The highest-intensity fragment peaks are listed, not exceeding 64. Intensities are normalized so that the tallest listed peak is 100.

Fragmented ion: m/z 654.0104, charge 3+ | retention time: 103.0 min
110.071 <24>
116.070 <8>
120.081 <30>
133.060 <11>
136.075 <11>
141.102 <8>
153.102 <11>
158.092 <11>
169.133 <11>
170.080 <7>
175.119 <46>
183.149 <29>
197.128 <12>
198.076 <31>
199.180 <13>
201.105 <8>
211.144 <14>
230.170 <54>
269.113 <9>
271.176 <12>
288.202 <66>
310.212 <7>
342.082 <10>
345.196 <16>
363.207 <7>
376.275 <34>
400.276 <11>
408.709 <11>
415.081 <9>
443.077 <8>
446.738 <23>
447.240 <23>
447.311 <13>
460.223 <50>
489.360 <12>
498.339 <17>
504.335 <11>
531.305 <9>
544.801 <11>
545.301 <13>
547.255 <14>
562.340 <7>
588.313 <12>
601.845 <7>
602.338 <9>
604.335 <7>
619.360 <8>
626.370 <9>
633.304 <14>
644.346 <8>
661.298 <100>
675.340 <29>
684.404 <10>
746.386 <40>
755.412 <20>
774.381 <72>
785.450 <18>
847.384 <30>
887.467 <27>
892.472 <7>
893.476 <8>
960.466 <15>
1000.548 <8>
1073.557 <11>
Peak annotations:
| m/z | ion |
|---|---|
| 175.119 | y1+ |
| 288.202 | y2+ |
| 588.313 | y5+ |
| 675.340 | y6+ |
| 847.384 | y8+ |
| 960.466 | y9+ |
| 1073.557 | y10+ |
| 345.196 | b1+ |
| 460.223 | b2+ |
| 547.255 | b3+ |
| 661.298 | b4+ |
| 774.381 | b5+ |
| 887.467 | b6+ |
| 1000.548 | b7+ |
| 158.092 | y1-NH3+ |
| 271.176 | y2-NH3+ |
| 633.304 | a4+ |
| 746.386 | a5+ |
| 230.170 | whole tag |
Candidate sequences:
1. (+229.16)-DN(+0.98)SNIILLGDSQGDLR (confidence 99%)
Modifications: a TMT 6/10/11-plex tag on the N-terminus and deamidation on N2
Monoisotopic mass: 1959.0112 Da
Explained intensity: 52%
Backbone bonds with an ion: 12 of 15
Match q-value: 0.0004
Precursor neutral mass: 1959.009 Da
Residues the ladder does not order: G9-D10, Q12-D14

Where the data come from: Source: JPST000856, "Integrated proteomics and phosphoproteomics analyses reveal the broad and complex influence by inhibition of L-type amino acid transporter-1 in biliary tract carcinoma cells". In terms of species, the sample is from Homo sapiens. Peptides were produced with trypsin as the protease. The measurements were made on Q Exactive.